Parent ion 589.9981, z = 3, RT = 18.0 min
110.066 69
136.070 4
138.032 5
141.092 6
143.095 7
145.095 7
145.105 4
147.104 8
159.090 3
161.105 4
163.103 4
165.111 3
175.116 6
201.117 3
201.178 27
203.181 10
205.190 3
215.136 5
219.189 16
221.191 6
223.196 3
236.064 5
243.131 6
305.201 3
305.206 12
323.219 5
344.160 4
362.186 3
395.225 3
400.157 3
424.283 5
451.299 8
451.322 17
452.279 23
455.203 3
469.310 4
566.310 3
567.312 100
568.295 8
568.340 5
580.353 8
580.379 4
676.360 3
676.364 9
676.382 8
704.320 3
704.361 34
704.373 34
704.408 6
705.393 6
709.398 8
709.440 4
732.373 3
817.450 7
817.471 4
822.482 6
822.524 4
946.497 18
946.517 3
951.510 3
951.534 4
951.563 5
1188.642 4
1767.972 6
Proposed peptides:
  [iTRAQ8plex]-FDHIELEEK[iTRAQ8plex] - 99%
Elemental formula: C66[13C]14H126N18[15N]2O24; Calculated monoisotopic mass: 1766.9664 Da; Cleavages seen: 8 of 8; Protein match: Uncharacterized protein (Ahy_A07g037359, A0A445CIH8); Organism: Arachis hypogaea; Precursor neutral mass: 1766.972 Da
What each peak is: a1 = 424.283, y1 = 451.322, b1 = 452.279, b2 = 567.312, y2 = 580.353, a3 = 676.364, b3 = 704.373, y3 = 709.398, b4 = 817.450, y4 = 822.482, b5 = 946.497, y5 = 951.534, b7 = 1188.642, prec = 1767.972

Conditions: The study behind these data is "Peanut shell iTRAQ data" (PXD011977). Sample source (organism): Arachis hypogaea. Experimental condition: run type: fraction series; material: shell; extract: high-pH reversed-phase peptide fraction; itraq channels: mixed treatment conditions. Protein digestion was performed with trypsin. Instrument of acquisition: TripleTOF 5600.